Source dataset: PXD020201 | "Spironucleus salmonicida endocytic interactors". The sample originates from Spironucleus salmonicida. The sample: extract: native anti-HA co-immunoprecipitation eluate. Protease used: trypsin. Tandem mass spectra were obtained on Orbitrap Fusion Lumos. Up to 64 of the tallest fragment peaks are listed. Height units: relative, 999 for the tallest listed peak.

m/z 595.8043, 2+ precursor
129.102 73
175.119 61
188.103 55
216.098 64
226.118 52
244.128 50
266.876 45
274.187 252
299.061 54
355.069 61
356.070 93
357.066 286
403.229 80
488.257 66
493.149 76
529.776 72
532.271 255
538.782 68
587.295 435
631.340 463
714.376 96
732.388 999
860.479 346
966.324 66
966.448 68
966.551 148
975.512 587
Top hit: NTDKTVEEVR - 99%
Modified residues: none; Elemental formula: C48H83N15O20; Mass error: +0.1 ppm; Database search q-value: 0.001; Protein: Molybdenum cofactor sulfurase (SS50377_18322, V6LBY9); Residues: 139-148; Protein's organism: Spironucleus salmonicida
Peak annotations:
  175.119 y1
  274.187 y2
  403.229 y3
  532.271 y4
  631.340 y5
  732.388 y6
  860.479 y7
  975.512 y8
  488.257 y8++
  538.782 y9++
  216.098 b2
  714.376 y6-H2O
  529.776 y9-H2O++
  188.103 a2
  587.295 p-NH3++
  244.128 internal DK